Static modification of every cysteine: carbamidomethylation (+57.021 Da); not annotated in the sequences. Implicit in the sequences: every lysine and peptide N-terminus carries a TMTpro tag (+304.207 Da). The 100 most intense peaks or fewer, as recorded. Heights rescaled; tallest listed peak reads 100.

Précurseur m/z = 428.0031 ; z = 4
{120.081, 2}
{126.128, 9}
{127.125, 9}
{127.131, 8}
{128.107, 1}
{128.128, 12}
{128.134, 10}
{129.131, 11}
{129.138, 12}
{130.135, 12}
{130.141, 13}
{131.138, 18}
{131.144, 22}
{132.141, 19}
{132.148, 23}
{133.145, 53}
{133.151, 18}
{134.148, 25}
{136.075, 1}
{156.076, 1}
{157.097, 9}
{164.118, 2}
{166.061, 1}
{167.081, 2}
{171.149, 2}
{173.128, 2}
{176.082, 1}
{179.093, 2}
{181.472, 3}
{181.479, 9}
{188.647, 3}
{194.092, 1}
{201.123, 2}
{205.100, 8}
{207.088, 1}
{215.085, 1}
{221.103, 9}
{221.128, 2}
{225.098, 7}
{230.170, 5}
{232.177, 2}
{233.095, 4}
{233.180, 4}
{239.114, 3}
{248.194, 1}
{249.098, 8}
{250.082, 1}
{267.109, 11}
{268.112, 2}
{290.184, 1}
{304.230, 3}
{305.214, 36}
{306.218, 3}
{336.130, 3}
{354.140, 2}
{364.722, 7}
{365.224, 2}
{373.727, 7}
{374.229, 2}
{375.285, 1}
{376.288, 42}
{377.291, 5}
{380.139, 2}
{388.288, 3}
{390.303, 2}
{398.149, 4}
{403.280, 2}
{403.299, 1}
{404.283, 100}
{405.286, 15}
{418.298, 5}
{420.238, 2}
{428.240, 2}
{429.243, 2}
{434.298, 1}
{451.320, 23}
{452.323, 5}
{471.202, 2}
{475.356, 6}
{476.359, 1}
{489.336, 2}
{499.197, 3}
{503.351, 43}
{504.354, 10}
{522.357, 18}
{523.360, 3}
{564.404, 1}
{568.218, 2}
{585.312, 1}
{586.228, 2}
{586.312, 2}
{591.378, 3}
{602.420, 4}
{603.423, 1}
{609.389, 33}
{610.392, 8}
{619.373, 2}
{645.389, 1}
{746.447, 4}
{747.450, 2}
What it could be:
  VVVTMEHSAK - 0.99
Mods: only the fixed ones
Formula: C63[13C]14H131N15[15N]4O21S
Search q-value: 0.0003
Order not fixed by the main ion series: T4-E6
Interpreted peaks: 404.28 is b1+; 133.15 is reporter; 503.35 is b2+; 376.29 is a1+; 305.21 is intact tag; 609.39 is y3+; 134.15 is reporter; 132.15 is reporter; 451.32 is y1+; 131.14 is reporter; 132.14 is reporter; 131.14 is reporter; 522.36 is y2+; 133.15 is reporter; 405.29 is b1+ M+1; 130.14 is reporter; 128.13 is reporter; 130.14 is reporter; 129.14 is reporter; 129.13 is reporter; 267.11 is int(EH); 128.13 is reporter; 504.35 is b2+ M+1; 126.13 is reporter; 127.13 is reporter; 127.13 is reporter; 249.10 is int(EH-H2O); 610.39 is y3+ M+1; 205.10 is int(TM-CO); 373.73 is y4++; 364.72 is y4-H2O++; 225.10 is int(HS); 475.36 is a2+; 377.29 is a1+ M+1; 452.32 is y1+ M+1; 602.42 is b3+; 233.10 is int(TM); 746.45 is y4+; 398.15 is int(MEH); 523.36 is y2+ M+1; 306.22 is intact tag M+1; 499.20 is int(TMEH); 336.13 is int(EHS-H2O); 591.38 is y3-H2O+; 239.11 is int(EH-CO); 201.12 is int(VT); 374.23 is y4++ M+1; 365.22 is y4-H2O++ M+1; 380.14 is int(MEH-H2O); 354.14 is int(EHS); 173.13 is int(VT-CO); 268.11 is int(EH) M+1; 747.45 is y4+ M+1; 476.36 is a2+ M+1; 207.09 is int(HS-H2O); 603.42 is b3+ M+1; 215.09 is int(TM-H2O)

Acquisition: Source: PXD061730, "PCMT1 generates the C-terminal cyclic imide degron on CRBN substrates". Species listed for the study: Homo sapiens and Mus musculus. Conditions of this sample: run type: fraction series; material: hippocampus; tmt channels: wild type and Crbn knockout mice (4 each); fraction: 14. The proteins had been digested by trypsin. Acquired on Orbitrap Eclipse with HCD.